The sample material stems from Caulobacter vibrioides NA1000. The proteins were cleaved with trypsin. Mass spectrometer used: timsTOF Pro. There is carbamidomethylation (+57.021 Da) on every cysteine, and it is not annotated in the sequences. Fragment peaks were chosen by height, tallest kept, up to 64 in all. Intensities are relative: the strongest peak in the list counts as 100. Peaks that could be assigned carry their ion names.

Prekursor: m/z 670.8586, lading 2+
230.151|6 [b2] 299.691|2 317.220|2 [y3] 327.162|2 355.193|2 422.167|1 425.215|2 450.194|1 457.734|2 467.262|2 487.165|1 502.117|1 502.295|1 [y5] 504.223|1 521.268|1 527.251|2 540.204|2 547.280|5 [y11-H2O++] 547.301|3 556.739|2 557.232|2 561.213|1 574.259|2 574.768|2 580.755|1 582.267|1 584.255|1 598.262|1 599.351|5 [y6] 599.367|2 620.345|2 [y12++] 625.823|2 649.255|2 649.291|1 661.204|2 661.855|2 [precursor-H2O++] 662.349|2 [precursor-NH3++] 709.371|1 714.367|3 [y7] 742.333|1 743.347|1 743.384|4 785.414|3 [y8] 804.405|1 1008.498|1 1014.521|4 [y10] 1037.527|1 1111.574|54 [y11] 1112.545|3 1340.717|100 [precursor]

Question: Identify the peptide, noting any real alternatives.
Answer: TKPTQADPQGGIK - confident

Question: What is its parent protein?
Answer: Large ribosomal subunit protein uL24 (rplX, B8H4E5), residues 47 to 59.

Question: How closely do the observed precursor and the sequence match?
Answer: m/z (calc) = 670.8621; error = -5.2 ppm.

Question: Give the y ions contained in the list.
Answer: y3, y5, y6, y7, y8, y10, y11 and y12.